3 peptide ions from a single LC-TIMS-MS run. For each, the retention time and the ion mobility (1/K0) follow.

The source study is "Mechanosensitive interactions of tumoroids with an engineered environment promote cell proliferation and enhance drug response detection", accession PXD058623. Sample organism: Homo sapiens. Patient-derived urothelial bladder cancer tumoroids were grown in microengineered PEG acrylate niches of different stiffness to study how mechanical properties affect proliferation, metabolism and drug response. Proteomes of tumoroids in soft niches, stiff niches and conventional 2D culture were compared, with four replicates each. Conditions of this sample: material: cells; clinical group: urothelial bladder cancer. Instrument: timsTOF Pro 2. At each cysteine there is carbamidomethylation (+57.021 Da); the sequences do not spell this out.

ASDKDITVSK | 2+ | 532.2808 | 6.8 min | 0.820
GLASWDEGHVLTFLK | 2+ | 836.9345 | 36.2 min | 1.113
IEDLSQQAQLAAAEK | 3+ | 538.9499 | 22.0 min | 0.802